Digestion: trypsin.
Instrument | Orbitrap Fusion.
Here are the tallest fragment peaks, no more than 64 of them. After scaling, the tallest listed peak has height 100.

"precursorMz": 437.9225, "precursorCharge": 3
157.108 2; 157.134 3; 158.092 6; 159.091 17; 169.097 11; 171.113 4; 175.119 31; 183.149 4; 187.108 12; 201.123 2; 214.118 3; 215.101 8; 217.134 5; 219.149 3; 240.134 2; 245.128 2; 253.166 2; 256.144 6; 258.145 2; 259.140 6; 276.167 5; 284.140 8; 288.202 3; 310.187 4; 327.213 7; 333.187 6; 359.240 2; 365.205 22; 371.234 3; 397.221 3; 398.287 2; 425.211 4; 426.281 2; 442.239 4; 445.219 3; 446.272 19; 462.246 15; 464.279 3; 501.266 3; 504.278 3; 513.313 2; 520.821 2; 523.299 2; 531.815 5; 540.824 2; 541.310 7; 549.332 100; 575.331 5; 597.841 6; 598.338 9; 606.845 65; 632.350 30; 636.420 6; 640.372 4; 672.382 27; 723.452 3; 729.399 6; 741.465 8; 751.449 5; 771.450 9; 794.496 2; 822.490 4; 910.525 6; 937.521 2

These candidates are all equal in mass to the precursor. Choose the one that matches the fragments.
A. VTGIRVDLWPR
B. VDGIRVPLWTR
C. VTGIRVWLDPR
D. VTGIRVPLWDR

Candidate B: VDGIRVPLWTR. The number of matched b and y ions is 5 for A, 13 for B, 5 for C and 6 for D.

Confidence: 99%
Matched peaks:
| m/z | ion |
|---|---|
| 157.108 | y1-H2O |
| 158.092 | y1-NH3 |
| 159.091 | imm W |
| 171.113 | int GI |
| 175.119 | y1 |
| 187.108 | a2 |
| 215.101 | b2 |
| 259.140 | y2-NH3 |
| 276.167 | y2 |
| 327.213 | int GIR |
| 397.221 | int PLW |
| 426.281 | int GIRV |
| 442.239 | int DGIR |
| 445.219 | y3-NH3 |
| 462.246 | y3 |
| 464.279 | y7(2+) |
| 513.313 | a5 |
| 520.821 | y8(2+) |
| 523.299 | b5-H2O |
| 540.824 | y9-NH3(2+) |
| 541.310 | b5 |
| 549.332 | y9(2+) |
| 575.331 | y4 |
| 597.841 | y10-H2O(2+) |
| 598.338 | y10-NH3(2+) |
| 606.845 | y10(2+) |
| 640.372 | b6 |
| 672.382 | y5 |
| 771.450 | y6 |
| 910.525 | y7-NH3 |